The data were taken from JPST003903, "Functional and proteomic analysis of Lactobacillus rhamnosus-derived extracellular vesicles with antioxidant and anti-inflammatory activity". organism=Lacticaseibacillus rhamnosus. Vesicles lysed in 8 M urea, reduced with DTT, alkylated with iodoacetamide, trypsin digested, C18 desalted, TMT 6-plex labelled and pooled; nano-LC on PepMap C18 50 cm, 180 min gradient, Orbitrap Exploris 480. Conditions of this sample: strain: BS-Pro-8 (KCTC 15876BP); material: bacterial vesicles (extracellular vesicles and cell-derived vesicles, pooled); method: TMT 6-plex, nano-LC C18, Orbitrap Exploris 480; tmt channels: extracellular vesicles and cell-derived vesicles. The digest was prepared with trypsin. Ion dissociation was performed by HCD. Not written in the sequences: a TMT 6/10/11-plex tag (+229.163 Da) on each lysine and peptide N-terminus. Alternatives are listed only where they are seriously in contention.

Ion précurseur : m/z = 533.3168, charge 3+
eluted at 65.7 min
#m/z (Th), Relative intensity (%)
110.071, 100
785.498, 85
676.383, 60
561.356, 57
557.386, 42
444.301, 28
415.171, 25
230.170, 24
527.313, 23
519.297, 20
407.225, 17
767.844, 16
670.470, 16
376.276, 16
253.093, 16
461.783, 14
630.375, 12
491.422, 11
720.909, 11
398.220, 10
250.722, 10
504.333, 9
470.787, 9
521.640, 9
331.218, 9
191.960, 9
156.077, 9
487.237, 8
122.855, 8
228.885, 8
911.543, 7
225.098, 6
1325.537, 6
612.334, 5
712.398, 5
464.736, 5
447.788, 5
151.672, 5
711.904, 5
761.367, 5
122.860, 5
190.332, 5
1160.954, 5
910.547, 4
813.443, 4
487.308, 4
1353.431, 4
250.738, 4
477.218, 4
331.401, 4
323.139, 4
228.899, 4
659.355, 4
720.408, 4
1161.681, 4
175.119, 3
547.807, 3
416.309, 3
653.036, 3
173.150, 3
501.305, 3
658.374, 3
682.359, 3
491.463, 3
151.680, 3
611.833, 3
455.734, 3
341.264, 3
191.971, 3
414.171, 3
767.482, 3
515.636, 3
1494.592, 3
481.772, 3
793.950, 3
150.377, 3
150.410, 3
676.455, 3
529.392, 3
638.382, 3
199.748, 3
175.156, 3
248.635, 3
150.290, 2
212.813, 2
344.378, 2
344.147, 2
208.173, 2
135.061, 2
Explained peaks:
ion	m/z
Imm-H	110.071
DH-CO internal	225.098
cleaved tag	230.170
DH internal	253.093
b1	331.218
y1	376.276
y5^2	407.225
a2	416.309
b2	444.301
y6-H2O^2	455.734
b6^2	461.783
y6^2	464.736
y2-NH3	487.308
y2	504.333
b7^2	519.297
p-H2O^3	527.313
a3	529.392
b8^2	547.807
b3	557.386
y3	561.356
b9^2	611.833
y4-H2O	658.374
y4-NH3	659.355
b4	670.470
y4	676.383
b5-H2O	767.482
b5	785.498
y5	813.443
Best candidate: TIIIDHN[+0.9840]GQK (confidence 99%)
Modified residues: deamidation on N7
Formula: C65[13C]8H122N16[15N]2O21
Calculated mass: 1596.9241 Da
Share of listed intensity explained: 65%
Bonds covered: 9 of 9
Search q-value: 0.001
Residues whose order the peaks leave open: none